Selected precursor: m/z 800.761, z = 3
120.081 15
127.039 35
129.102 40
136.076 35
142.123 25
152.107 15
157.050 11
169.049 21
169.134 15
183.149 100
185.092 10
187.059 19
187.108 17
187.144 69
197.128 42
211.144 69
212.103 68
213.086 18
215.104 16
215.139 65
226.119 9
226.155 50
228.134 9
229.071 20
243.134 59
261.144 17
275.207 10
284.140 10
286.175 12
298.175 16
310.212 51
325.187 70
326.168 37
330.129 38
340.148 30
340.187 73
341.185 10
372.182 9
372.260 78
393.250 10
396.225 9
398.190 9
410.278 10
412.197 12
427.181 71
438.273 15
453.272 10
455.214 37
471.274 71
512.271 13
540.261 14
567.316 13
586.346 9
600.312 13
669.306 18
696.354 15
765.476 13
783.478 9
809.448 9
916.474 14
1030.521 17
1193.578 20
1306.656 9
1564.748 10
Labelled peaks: 129.102 is y1-H2O | 136.076 is Y immonium | 187.144 is a2 | 197.128 is b2-H2O | 215.139 is b2 | 275.207 is y2 | 286.175 is int TIA | 310.212 is b3-H2O | 325.187 is int PNL | 330.129 is int DDV | 372.260 is y3 | 396.225 is int IAPN | 427.181 is int DDVP | 438.273 is int PNLL | 567.316 is int PNLLE | 696.354 is int PNLLEE | 916.474 is y8 | 1030.521 is y9 | 1193.578 is y10 | 1306.656 is y11 | 1564.748 is y13
ID: LTIAPNLLEELYNSQDDVPKK
ID confidence: 0.90
Other contenders: none in contention
Mods: none; Molecular formula: C107H174N26O36; Theoretical neutral mass: 2399.2584 Da; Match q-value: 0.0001; Measured neutral mass: 2399.261 Da; Cleavage: one end was not made by the enzyme; Residues whose order the peaks leave open: L1-T2, I3-L8, S14-V18

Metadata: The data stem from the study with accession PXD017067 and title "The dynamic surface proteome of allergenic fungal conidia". Live conidia washed in ammonium bicarbonate, shaved with trypsin for 5 min, filtered and dried; secreted proteins purified by C4 SPE and digested. Nano-RSLC C18 reversed-phase, Q Exactive Plus/HF, positive mode, Top10 DDA with HCD. The sample: organism: Alternaria alternata; material: resting conidia. Protease for the digest: trypsin.